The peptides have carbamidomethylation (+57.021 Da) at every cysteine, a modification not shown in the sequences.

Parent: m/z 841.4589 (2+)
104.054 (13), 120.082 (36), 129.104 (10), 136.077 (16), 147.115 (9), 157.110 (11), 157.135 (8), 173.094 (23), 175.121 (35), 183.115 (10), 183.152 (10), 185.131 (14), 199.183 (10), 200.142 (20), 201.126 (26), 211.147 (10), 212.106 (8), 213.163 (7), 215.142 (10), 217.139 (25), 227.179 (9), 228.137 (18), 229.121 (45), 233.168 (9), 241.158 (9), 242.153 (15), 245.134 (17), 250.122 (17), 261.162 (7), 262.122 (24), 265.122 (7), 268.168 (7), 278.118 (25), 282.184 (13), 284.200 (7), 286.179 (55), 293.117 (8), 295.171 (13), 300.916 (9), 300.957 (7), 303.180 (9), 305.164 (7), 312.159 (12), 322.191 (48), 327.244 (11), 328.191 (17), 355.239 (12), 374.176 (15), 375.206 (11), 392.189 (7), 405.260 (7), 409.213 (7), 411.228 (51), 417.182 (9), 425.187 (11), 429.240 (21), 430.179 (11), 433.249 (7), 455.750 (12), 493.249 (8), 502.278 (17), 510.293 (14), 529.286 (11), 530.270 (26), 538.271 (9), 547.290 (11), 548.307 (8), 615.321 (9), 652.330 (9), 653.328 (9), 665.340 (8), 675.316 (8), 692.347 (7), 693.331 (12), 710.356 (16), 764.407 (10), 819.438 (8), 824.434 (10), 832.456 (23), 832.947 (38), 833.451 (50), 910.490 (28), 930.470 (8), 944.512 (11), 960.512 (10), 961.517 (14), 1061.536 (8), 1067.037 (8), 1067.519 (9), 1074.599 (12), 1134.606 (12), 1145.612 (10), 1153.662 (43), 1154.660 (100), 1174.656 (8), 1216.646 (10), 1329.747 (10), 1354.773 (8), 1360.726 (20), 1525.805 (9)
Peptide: RIMFPMIATLGEFR
Confidence: 80%
Other candidates: anything else [20%]
Observed mass: 1680.903 Da
Peaks accounted for: precursor-NH3^2 M+1 = 833.451; y2 = 322.191; precursor-NH3^2 = 832.947; imm(F) = 120.082; y1 = 175.121; precursor-H2O^2 = 832.456; b12 = 1360.726; imm(M) = 104.054; y10 = 1134.606; y1-H2O = 157.110; y13 = 1525.805; b10 = 1174.656; b4 = 548.307; y2-NH3 = 305.164

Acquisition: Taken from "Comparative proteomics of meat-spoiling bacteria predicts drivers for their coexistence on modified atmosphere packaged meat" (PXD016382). Protease for the digest: trypsin. The peptide ions were fragmented by HCD; the mass spectrometer was Q Exactive HF-X.